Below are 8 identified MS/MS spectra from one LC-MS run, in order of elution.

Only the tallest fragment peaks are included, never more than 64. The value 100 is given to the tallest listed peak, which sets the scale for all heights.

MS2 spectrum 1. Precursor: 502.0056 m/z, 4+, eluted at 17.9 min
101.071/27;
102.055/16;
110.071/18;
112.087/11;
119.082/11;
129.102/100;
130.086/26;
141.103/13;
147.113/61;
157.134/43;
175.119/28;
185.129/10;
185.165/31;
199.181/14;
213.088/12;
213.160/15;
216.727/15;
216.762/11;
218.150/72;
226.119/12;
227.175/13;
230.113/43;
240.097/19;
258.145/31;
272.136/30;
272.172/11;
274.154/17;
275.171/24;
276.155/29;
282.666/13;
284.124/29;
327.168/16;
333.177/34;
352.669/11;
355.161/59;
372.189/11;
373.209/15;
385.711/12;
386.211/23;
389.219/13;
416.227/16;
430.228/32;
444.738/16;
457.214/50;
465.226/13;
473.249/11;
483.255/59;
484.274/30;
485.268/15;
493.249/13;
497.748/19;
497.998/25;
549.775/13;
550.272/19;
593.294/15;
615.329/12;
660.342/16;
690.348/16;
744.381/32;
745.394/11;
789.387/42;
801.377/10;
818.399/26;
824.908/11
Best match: KTQPHEVSPEQPKDQEK [probable]
Mods: none
Error: +1.0 ppm
Bonds covered: 5 of 16
Assigned peaks:
m/z 101.071: imm. Q
m/z 102.055: imm. E
m/z 110.071: imm. H
m/z 129.102: y1-H2O
m/z 130.086: y1-NH3
m/z 147.113: y1
m/z 258.145: y2-H2O
m/z 274.154: b7+++
m/z 276.155: y2
m/z 352.669: b6-NH3++
m/z 497.748: precursor-NH3++++
m/z 497.998: precursor-NH3++++ iso1
m/z 549.775: y9++
m/z 593.294: y10++
m/z 744.381: y6

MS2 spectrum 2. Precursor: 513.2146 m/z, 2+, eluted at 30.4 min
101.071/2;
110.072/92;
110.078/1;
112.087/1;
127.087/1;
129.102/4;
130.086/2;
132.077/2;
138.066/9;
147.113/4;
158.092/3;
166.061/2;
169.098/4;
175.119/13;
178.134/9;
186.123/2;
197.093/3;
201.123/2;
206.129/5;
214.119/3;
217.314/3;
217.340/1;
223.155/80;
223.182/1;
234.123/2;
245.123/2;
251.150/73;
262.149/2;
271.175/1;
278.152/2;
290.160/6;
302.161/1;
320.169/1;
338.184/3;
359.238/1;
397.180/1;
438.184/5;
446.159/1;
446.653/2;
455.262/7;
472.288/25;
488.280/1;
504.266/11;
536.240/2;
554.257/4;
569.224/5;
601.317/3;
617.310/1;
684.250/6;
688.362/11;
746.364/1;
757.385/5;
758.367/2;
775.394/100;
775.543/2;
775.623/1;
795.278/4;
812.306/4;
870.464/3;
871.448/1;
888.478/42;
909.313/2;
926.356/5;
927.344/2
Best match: VNQDMC[Carbamidomethyl]MK [probable]
Mods: carbamidomethylation on C6
Error: +0.6 ppm
Bonds covered: 7 of 7
Assigned peaks:
m/z 101.071: imm. Q
m/z 129.102: y1-H2O
m/z 130.086: y1-NH3
m/z 147.113: y1
m/z 186.123: a2
m/z 197.093: b2-NH3
m/z 214.119: b2
m/z 278.152: y2
m/z 438.184: y3
m/z 569.224: y4
m/z 684.250: y5
m/z 795.278: y6-NH3
m/z 812.306: y6
m/z 909.313: y7-NH3
m/z 926.356: y7
Probable second peptide in the scan: HLSSEPLSR, 2+, precursor 513.27. Ions: y1 175.119, b2 251.150, y2 262.149, b3 338.184, y4 472.288, b5 554.257, y6 688.362, y7 775.394, y8 888.478

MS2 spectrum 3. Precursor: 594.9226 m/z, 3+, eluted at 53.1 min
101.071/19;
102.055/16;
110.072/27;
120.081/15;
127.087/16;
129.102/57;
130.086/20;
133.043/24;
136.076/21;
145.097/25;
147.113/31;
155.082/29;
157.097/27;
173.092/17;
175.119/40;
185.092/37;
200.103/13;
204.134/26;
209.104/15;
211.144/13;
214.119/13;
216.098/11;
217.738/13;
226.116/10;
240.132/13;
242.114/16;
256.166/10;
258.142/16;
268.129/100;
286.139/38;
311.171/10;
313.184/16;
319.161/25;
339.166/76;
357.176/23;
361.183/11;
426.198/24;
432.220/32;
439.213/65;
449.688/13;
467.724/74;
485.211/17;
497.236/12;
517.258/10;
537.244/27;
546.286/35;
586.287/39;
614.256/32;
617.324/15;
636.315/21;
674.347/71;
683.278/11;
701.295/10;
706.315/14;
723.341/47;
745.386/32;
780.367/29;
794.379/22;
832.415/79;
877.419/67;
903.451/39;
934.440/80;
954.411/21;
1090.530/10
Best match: HAEFESQC[Carbamidomethyl]AQYAADR [confident]
Mods: carbamidomethylation on C8
Error: +1.8 ppm
Bonds covered: 10 of 14
Assigned peaks:
m/z 101.071: imm. Q
m/z 102.055: imm. E
m/z 110.072: imm. H
m/z 120.081: imm. F
m/z 133.043: imm. C(cam)
m/z 136.076: imm. Y
m/z 175.119: y1
m/z 209.104: b2
m/z 361.183: y3
m/z 432.220: y4
m/z 485.211: b4
m/z 614.256: b5
m/z 683.278: b6-H2O
m/z 701.295: b6
m/z 706.315: y6-NH3
m/z 723.341: y6
m/z 794.379: y7
m/z 954.411: y8

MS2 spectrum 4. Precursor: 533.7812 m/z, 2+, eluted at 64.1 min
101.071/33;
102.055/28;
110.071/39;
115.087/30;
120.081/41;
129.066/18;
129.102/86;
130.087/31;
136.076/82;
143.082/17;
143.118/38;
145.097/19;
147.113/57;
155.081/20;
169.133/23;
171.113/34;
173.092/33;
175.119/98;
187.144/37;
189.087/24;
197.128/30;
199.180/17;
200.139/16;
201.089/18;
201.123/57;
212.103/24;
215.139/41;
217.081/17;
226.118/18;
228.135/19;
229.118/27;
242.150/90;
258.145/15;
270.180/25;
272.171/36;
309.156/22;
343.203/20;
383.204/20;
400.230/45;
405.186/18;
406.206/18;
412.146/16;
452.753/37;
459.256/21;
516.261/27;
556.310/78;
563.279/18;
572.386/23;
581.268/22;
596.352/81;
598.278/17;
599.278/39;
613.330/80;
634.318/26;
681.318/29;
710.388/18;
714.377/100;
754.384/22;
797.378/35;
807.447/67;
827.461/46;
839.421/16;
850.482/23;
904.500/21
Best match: GIVYAVSSDR [confident]
Mods: none
Error: +2.2 ppm
Bonds covered: 5 of 9
Assigned peaks:
m/z 136.076: imm. Y
m/z 143.118: a2
m/z 171.113: b2
m/z 175.119: y1
m/z 270.180: b3
m/z 563.279: y5
m/z 634.318: y6
m/z 797.378: y7
Probable second peptide in the scan: QGQDVAPPPNPVPQR, 3+, precursor 533.95. Ions: y3 400.230, y5 596.352, b6 599.278, y7 807.447, y8 904.500

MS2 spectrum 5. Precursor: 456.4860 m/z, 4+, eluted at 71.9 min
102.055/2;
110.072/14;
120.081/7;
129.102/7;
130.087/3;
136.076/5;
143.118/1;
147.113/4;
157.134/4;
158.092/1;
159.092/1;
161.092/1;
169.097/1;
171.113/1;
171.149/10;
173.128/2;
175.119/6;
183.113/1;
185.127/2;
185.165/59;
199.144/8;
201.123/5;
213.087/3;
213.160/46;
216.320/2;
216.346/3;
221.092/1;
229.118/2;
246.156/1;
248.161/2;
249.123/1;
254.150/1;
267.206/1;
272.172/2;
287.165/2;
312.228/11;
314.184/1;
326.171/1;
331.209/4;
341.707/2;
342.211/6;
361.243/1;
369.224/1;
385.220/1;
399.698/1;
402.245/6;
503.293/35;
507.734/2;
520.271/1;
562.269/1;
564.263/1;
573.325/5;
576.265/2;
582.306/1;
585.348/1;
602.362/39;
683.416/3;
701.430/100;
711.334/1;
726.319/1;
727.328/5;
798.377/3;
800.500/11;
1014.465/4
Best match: LRHEFDSEHVPDLTK [probable]
Mods: none
Error: +7.6 ppm
Bonds covered: 7 of 14
Assigned peaks:
m/z 102.055: imm. E
m/z 110.072: imm. H
m/z 120.081: imm. F
m/z 129.102: y1-H2O
m/z 130.087: y1-NH3
m/z 147.113: y1
m/z 248.161: y2
m/z 287.165: y5++
m/z 361.243: y3
m/z 399.698: b6++
m/z 507.734: b8++
m/z 562.269: y10-NH3++
m/z 573.325: y5
m/z 576.265: b9++
m/z 1014.465: b8

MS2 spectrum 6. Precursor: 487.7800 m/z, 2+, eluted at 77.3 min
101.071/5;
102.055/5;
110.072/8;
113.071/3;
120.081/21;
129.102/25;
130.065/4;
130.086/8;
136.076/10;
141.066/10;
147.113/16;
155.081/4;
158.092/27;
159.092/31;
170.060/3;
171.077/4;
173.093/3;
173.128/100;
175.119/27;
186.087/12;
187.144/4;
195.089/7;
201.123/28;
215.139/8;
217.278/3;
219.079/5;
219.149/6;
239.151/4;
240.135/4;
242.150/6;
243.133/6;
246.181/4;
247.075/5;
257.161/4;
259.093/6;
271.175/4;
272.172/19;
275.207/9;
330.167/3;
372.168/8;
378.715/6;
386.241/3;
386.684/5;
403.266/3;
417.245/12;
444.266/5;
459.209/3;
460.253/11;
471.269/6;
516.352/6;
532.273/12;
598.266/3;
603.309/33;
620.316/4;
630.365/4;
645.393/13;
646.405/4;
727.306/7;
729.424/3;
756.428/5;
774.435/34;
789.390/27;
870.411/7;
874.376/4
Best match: LSEEKQIK [probable]
Mods: none
Error: +1.1 ppm
Bonds covered: 4 of 7
Assigned peaks:
m/z 101.071: imm. Q
m/z 102.055: imm. E
m/z 129.102: y1-H2O
m/z 130.086: y1-NH3
m/z 147.113: y1
m/z 173.128: a2
m/z 201.123: b2
m/z 330.167: b3
m/z 378.715: y6-H2O++
m/z 459.209: b4
m/z 516.352: y4
m/z 645.393: y5
m/z 756.428: y6-H2O
m/z 774.435: y6
Probable second peptide in the scan: NAWADIER, 2+, precursor 487.74. Ions: y1 175.119, b2 186.087, b3 372.168, y3 417.245, y4 532.273, y5 603.309, y6 789.390

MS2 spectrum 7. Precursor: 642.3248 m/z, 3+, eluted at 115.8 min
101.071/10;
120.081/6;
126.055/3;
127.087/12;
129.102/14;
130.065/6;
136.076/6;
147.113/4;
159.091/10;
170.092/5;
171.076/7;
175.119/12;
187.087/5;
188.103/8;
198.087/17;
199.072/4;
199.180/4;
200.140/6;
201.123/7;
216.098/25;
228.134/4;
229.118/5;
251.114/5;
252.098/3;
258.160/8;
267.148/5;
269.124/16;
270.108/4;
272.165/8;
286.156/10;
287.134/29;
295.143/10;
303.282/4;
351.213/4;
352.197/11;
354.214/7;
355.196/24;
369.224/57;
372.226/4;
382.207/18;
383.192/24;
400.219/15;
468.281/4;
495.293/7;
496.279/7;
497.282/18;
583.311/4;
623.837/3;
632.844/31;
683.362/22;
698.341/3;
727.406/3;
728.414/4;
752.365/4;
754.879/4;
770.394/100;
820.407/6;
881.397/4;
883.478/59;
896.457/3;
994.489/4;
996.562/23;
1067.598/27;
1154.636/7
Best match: VWMLTGDKLETATC[Carbamidomethyl]TAK [probable]
Mods: carbamidomethylation on C14
Error: +4.7 ppm
Bonds covered: 7 of 16
Assigned peaks:
m/z 129.102: y1-H2O
m/z 147.113: y1
m/z 159.091: imm. W
m/z 200.140: y2-H2O
m/z 201.123: y2-NH3
m/z 258.160: a2
m/z 286.156: b2
m/z 698.341: y13++
m/z 752.365: y7
m/z 754.879: y14++
m/z 820.407: y15++
m/z 881.397: y8
m/z 994.489: y9
Probable second peptide in the scan: QSALISWQPPR, 2+, precursor 641.85. Ions: y1 175.119, b2 216.098, b3 287.134, y3 369.224, b4 400.219, y4 497.282, y5 683.362, y6 770.394, y7 883.478, y8 996.562, y9 1067.598, y10 1154.636

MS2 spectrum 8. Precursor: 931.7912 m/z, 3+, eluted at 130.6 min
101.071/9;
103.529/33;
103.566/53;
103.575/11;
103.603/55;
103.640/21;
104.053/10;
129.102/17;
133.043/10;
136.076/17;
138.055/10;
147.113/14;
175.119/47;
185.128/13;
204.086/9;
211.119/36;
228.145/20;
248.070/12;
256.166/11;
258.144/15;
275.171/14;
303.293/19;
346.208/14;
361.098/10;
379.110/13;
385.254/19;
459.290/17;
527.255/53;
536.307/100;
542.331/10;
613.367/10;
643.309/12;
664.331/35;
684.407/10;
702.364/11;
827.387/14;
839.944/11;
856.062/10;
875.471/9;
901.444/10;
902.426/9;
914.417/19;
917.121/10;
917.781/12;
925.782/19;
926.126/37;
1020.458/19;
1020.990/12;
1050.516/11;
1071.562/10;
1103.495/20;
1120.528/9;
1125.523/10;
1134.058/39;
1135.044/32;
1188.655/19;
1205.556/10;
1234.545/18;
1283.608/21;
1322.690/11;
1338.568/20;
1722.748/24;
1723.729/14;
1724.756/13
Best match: ARPSDQVFC[Carbamidomethyl]YNPATDSWSAVRPLR [probable]
Mods: carbamidomethylation on C9
Error: +2.3 ppm
Bonds covered: 7 of 23
Assigned peaks:
m/z 101.071: imm. Q
m/z 133.043: imm. C(cam)
m/z 136.076: imm. Y
m/z 175.119: y1
m/z 211.119: b2-NH3
m/z 228.145: b2
m/z 258.144: internal-SAV
m/z 385.254: y3
m/z 527.255: b5
m/z 536.307: y9++
m/z 901.444: b8
m/z 925.782: precursor-H2O+++
m/z 926.126: precursor-NH3+++
m/z 1125.523: y19-NH3++
m/z 1134.058: y19++
m/z 1283.608: y22++
m/z 1338.568: b11
m/z 1722.748: b15

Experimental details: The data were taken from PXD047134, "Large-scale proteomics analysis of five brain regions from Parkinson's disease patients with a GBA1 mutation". This one is from Homo sapiens. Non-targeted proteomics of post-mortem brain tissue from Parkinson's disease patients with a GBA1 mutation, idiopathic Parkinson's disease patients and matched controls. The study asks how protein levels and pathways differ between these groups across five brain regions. Tissue lysed in 5% SDS, S-Trap digestion with trypsin, nanoUPLC C18 (T3 HSS) 150 min gradient, Q Exactive HFX, data-dependent acquisition Top20. Experimental condition: material: brain tissue; clinical group: idiopathic Parkinson's disease. Peptides were produced with trypsin as the protease. The spectra were recorded with HCD fragmentation.